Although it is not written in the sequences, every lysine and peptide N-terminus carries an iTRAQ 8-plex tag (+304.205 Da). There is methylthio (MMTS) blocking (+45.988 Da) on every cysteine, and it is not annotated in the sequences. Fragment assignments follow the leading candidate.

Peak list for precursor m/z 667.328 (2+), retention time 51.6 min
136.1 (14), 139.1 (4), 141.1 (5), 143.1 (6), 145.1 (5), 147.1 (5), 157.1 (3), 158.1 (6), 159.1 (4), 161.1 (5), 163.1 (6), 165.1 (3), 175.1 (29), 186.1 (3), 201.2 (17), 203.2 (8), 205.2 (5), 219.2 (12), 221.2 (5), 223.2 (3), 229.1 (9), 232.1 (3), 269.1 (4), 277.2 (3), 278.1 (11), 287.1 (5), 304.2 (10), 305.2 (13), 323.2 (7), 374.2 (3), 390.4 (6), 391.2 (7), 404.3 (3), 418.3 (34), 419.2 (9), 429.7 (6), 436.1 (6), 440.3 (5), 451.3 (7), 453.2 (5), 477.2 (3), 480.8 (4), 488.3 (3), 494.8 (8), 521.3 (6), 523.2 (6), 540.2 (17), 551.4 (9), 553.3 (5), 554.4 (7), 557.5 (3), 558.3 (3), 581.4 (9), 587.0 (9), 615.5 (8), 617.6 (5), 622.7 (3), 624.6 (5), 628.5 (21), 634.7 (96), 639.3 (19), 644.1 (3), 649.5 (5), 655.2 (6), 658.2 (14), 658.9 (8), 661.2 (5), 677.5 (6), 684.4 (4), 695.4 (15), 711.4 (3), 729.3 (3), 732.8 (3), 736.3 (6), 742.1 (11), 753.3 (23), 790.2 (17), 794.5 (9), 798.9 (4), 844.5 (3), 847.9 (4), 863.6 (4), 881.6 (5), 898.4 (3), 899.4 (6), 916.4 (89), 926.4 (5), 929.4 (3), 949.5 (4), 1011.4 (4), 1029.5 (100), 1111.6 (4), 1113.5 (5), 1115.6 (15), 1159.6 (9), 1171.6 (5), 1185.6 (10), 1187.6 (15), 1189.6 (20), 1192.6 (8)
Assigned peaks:
136.1: imm. Y
157.1: y1-H2O
158.1: y1-NH3
175.1: y1
287.1: y2-NH3
304.2: y2
390.4: a1
418.3: b1
419.2: b1 M+1
436.1: y3-NH3
453.2: y3
523.2: y4-NH3
540.2: y4
553.3: a2
581.4: b2
639.3: y5
658.2: precursor-H2O 2+
677.5: b3-H2O
695.4: b3
736.3: y6-NH3
753.3: y6
794.5: b4
881.6: b5
898.4: y7-H2O
899.4: y7-NH3
916.4: y7
1159.6: b7
Proposed peptides:
- IYNVSCER, firm
PTMs: only the fixed ones; Elemental formula: C49[13C]7H92N15[15N]O17S2; Explained intensity: 36%; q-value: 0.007; Observed mass: 1332.641 Da

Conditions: Source species: Vitis vinifera. Nuclei isolated; sequential NaCl, H2SO4 and SDS nuclear protein extraction; trypsin digestion; iTRAQ 8-plex labelling; SCX fractionation into 8 master fractions; nano-LC C18 on LTQ-Orbitrap Velos with CID and HCD data-dependent acquisition. Sample details: strain: 41B embryogenic cell line; material: nuclei of embryogenic suspension cells; medium: half-strength MS medium with glycerol, maltose and naphthoxyacetic acid; extract: NaCl fraction (nucleosolic proteins); itraq mix: wild type (4 channels) and VvMSA-RNAi (4 channels). Protease for the digest: trypsin. Mass spectrometer used: LTQ Orbitrap Velos. Fragment m/z values are accurate only to about 0.5.